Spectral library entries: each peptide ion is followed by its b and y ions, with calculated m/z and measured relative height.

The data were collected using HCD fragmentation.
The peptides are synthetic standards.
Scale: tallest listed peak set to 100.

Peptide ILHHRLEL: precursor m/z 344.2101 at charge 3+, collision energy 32
132.102	6	y1+
251.150	36	b4++
329.201	3	b5++
334.198	9	y5++
364.234	2	b3+
402.727	45	y6++
450.264	2	b7++
459.269	4	y7++
530.330	16	y4+
667.389	100	y5+
804.448	8	y6+

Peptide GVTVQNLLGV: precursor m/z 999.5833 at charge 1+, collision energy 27
258.145	13	b3+
288.192	6	y3+
357.213	14	b4+
401.276	2	y4+
485.272	18	b5+
515.319	15	y5+
599.315	21	b6+
643.377	31	y6+
712.399	100	b7+
742.446	5	y7+
825.483	81	b8+
843.493	6	y8+
882.504	26	b9+

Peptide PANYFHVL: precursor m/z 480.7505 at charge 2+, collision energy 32
132.102	24	y1+
169.097	52	b2+
231.170	24	y2+
283.140	44	b3+
365.669	100	b6++
368.229	60	y3+
415.203	9	b7++
446.203	32	b4+
515.298	16	y4+
593.272	47	b5+
678.361	7	y5+
730.331	42	b6+
792.404	22	y6+
863.441	36	y7+

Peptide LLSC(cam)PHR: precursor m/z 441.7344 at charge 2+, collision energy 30
175.119	13	y1+
227.175	15	b2+
285.134	3	y4++
312.178	2	y2+
314.207	1	b3+
328.650	6	y5++
385.192	11	y6++
409.231	32	y3+
569.261	13	y4+
656.293	100	y5+
769.377	17	y6+

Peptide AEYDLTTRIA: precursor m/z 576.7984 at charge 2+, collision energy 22
201.087	82	b2+
203.139	21	y2+
337.713	2	y6++
359.240	11	y3+
364.150	19	b3+
460.288	31	y4+
475.733	94	b8++
476.759	60	y8++
479.177	25	b4+
532.275	26	b9++
541.280	5	y9++
561.336	91	y5+
592.261	26	b5+
674.420	43	y6+
693.309	8	b6+
789.446	62	y7+
950.458	48	b8+
952.510	100	y8+
1063.542	3	b9+

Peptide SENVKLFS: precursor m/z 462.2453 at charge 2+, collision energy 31
106.050	60	y1+
217.082	100	b2+
253.118	31	y2+
331.125	43	b3+
430.193	26	b4+
494.297	50	y4+
593.366	18	y5+
671.372	42	b6+
707.409	36	y6+
818.441	12	b7+

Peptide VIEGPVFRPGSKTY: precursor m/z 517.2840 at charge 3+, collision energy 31
182.081	31	y1+
213.160	66	b2+
283.129	44	y2+
342.202	5	b3+
399.224	1	b4+
404.719	2	y7++
411.224	5	y3+
478.253	9	y8++
496.277	4	b5+
498.256	1	y4+
527.788	3	y9++
570.314	12	b11++
576.314	48	y10++
604.825	82	y11++
652.330	17	y6+
669.346	100	y12++
725.888	15	y13++
808.431	9	y7+
955.500	20	y8+
1054.568	6	y9+
1151.621	4	y10+
1208.642	4	y11+

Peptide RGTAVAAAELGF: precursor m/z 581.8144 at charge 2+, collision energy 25
166.086	44	y1+
223.108	76	y2+
314.182	14	b7++
336.192	30	y3+
349.701	44	b8++
386.215	2	b4+
414.222	73	b9++
465.234	4	y4+
470.764	24	b10++
485.283	10	b5+
499.275	16	b11++
536.271	3	y5+
556.320	10	b6+
627.357	22	b7+
678.346	1	y7+
698.394	25	b8+
827.437	100	b9+
940.521	33	b10+
997.543	17	b11+

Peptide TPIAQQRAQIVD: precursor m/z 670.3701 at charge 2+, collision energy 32
134.045	6	y1+
199.108	32	b2+
233.113	22	y2+
312.192	31	b3+
383.229	23	b4+
398.227	4	b7++
433.746	8	b8++
497.775	100	b9++
511.287	6	b5+
554.317	56	b10++
603.851	6	b11++
619.846	11	y11++
701.394	8	y6+
795.447	6	b7+
829.453	16	y7+
866.484	7	b8+
957.511	28	y8+
994.543	32	b9+
1028.548	73	y9+
1107.627	17	b10+
1141.632	22	y10+